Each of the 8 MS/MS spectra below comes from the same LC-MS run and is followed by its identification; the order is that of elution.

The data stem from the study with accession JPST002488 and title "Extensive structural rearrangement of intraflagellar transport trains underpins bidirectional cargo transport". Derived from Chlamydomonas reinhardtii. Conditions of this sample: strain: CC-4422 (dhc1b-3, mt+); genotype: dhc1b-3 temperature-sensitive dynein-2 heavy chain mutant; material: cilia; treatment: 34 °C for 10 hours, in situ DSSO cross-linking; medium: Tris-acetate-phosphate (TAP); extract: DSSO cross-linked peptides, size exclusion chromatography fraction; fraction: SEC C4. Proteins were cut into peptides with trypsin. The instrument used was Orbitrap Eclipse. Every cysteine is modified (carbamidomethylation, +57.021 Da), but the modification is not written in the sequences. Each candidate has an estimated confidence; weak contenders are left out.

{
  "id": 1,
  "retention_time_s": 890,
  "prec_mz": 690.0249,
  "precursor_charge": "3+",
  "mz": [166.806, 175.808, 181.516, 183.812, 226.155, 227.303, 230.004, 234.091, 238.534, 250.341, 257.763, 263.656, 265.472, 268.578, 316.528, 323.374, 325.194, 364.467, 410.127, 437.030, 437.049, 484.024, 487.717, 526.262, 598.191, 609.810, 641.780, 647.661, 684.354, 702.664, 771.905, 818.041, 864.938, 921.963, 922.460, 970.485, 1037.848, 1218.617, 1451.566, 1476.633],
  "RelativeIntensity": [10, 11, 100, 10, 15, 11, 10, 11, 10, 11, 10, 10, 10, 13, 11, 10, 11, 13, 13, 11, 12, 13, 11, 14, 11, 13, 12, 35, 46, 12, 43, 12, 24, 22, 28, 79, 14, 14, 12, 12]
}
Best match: KPNADAPRPGTATMVEKER
Estimated confidence: strong
Peak assignments:
y11	1218.617
y11(2+)	609.810
y14(2+)	771.905
y16(2+)	864.938
y17(2+)	921.963
y18(2+)	970.485
b2	226.155
b5	526.262
parent-NH3(3+)	684.354
y17(2+) isotope	922.460

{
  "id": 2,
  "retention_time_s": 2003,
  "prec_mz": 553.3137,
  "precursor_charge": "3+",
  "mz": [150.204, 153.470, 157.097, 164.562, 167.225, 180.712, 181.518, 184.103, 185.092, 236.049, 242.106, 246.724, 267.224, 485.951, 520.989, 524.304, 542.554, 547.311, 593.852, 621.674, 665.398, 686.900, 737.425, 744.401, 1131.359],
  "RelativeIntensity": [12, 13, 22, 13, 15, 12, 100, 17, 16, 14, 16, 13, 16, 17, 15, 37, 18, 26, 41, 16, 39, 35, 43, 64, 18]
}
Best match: SPTSVTLVAHPPGPGLK
Estimated confidence: strong
Peak assignments:
y7	665.398
y12(2+)	593.852
y14(2+)	686.900
y15(2+)	737.425
y16(3+)	524.304
b2	185.092
a2	157.097
parent-H2O(3+)	547.311

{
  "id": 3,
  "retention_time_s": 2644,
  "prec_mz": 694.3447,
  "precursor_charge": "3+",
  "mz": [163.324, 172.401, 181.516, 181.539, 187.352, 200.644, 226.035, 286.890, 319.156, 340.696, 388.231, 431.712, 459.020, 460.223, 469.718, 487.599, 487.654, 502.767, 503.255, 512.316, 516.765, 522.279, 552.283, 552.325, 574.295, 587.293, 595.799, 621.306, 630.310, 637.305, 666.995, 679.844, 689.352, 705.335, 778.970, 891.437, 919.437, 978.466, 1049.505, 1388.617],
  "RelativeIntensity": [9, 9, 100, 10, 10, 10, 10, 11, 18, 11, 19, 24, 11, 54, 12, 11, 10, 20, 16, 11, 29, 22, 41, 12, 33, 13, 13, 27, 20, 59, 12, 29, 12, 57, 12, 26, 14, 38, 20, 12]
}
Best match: DRLHDPQGLASSVMADAAAR
Estimated confidence: very strong
Peak assignments:
y4	388.231
y5	503.255
y6	574.295
y7	705.335
y9	891.437
y10	978.466
y11	1049.505
b4	522.279
b5	637.305
b5(2+)	319.156
b7(2+)	431.712
b8	919.437
b8(2+)	460.223
b9(2+)	516.765
b10(2+)	552.283
b11(2+)	595.799
b12-H2O(2+)	630.310
b13-H2O(2+)	679.844

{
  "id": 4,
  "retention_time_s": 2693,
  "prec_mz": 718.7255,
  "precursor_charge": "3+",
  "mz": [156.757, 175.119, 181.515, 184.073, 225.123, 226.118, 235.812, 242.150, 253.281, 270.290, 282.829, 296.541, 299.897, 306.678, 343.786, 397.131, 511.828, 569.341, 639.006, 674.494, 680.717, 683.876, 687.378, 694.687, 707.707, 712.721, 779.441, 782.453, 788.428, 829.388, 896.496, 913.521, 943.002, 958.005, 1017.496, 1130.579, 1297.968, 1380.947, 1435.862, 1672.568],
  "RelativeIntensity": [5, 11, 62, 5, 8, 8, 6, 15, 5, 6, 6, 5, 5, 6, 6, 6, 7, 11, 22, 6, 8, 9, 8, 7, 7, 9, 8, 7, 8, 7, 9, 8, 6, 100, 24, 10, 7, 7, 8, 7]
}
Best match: DRLLNGLNKLNDTNALVDR
Estimated confidence: strong
Peak assignments:
y1	175.119
y6	687.378
y7	788.428
y9	1017.496
y10	1130.579
b5(2+)	306.678
b7	782.453
b8	896.496
b10(2+)	569.341
b12(2+)	683.876
parent-H2O(3+)	712.721

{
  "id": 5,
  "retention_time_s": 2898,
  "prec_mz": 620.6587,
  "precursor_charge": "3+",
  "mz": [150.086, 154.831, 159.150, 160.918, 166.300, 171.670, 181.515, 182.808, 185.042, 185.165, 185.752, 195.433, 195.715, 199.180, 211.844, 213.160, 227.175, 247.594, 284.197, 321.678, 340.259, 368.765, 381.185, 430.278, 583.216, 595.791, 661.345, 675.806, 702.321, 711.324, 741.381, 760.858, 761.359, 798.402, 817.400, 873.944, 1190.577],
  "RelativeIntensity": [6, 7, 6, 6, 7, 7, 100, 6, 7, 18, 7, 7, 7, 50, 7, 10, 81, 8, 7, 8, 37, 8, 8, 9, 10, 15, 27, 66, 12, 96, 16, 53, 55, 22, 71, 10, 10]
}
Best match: ILLVACGTSFHACLAAR
Estimated confidence: very strong
Peak assignments:
y4	430.278
y6	661.345
y7	798.402
y11	1190.577
y11(2+)	595.791
y12(2+)	675.806
y13(2+)	711.324
y14(2+)	760.858
y15(2+)	817.400
y16(2+)	873.944
b2	227.175
b3	340.259
y13-H2O(2+)	702.321
a2	199.180
int(LV-CO)	185.165
int(LV)	213.160
int(LVA)	284.197
y14(2+) isotope	761.359

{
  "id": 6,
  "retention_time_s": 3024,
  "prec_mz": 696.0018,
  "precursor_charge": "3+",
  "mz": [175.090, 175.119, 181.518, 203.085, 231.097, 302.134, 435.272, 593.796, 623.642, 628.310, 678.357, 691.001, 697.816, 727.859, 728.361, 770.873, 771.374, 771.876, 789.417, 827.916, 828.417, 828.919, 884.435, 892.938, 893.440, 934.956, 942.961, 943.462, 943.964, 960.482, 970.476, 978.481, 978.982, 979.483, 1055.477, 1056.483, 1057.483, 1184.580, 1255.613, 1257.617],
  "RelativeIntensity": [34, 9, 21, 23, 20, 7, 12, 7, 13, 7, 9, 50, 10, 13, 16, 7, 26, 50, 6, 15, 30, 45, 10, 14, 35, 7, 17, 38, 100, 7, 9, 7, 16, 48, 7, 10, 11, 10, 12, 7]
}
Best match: MATEISAQAKDFDQDFIR
Estimated confidence: strong
Peak assignments:
y1	175.119
y3	435.272
y5	678.357
y8	1055.477
y13(2+)	770.873
b2	203.085
a2	175.090

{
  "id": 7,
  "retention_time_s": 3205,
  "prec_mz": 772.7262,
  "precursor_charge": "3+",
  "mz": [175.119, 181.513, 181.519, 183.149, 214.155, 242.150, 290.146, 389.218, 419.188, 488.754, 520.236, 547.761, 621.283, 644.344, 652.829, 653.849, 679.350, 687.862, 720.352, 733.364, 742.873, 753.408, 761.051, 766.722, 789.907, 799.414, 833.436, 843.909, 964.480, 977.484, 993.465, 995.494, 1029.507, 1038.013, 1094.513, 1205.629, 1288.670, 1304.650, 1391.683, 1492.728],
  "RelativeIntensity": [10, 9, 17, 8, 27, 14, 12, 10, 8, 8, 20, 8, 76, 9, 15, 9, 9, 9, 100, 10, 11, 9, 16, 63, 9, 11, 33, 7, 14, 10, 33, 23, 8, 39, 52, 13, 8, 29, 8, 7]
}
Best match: QLFLQGHTSPITCIVTTEDR
Estimated confidence: very strong
Peak assignments:
y1	175.119
y2	290.146
y3	419.188
y4	520.236
y5	621.283
y6	720.352
y7	833.436
y8	993.465
y9	1094.513
y9(2+)	547.761
y11	1304.650
y11(2+)	652.829
y12	1391.683
y13	1492.728
y15(2+)	843.909
y17(2+)	964.480
y18(2+)	1038.013
b2	242.150
b3	389.218
y18-NH3(2+)	1029.507
b9-NH3	995.494
b11-NH3	1205.629
b12-NH3(2+)	653.849
b13-H2O(2+)	733.364
b14-H2O(2+)	789.907
a2	214.155
parent-H2O(3+)	766.722

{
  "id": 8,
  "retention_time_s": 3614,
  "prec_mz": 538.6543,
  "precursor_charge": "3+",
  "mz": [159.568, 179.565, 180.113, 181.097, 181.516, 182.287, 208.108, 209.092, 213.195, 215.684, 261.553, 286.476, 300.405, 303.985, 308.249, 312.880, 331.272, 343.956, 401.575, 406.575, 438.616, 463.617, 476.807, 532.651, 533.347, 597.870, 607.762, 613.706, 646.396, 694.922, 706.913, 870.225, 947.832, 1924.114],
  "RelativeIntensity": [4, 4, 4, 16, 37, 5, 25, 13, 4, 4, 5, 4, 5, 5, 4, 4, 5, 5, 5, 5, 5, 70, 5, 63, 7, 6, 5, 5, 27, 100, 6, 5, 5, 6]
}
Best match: QPPPELLALLRPGGR
Estimated confidence: strong
Peak assignments:
y9(2+)	476.807
y10(2+)	533.347
y11(2+)	597.870
y12(2+)	646.396
y13(2+)	694.922
y13(3+)	463.617
b2-H2O	208.108
b2-NH3	209.092
parent-H2O(3+)	532.651